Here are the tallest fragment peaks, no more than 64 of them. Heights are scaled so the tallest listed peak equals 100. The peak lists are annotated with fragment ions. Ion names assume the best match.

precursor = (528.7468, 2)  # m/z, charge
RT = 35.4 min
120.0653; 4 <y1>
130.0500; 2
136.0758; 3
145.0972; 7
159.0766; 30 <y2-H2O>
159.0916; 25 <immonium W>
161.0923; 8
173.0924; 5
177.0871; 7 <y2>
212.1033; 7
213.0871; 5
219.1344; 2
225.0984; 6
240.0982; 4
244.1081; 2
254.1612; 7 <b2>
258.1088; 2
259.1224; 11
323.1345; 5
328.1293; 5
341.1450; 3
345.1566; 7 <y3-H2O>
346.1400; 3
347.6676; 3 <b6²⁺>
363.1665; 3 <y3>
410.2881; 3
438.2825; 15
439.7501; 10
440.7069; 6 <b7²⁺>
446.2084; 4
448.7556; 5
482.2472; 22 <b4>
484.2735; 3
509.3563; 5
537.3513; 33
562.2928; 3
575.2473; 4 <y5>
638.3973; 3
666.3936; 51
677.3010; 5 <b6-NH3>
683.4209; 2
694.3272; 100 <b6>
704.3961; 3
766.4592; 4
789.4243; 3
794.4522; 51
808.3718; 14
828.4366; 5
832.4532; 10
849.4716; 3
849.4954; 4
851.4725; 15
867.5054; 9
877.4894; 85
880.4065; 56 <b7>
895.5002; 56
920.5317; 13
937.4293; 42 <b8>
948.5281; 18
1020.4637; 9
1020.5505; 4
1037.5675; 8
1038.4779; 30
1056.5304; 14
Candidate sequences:
* RPNNPDWGT: 99%
PTMs: none
Formula: C45H65N15O15
Calculated mass: 1055.4785 Da
Mass error: +0.6 ppm
Matched intensity: 36%
Backbone bonds with an ion: 5 of 8
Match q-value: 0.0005
From protein: Fibrinogen alpha chain (FGA, P02671)
Organism: Homo sapiens
Looks chimeric with: RPALVEQTAA (2+, m/z 528.30): y2 161.09, b4 438.28, b5 537.35, b6 666.39, b7 794.45, b8 895.50

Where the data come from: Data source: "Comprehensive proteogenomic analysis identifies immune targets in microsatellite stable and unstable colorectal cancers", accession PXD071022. The origin of the sample is Homo sapiens. Note that the peptides were measured with no protease digestion. The instrument in this experiment was Orbitrap Ascend.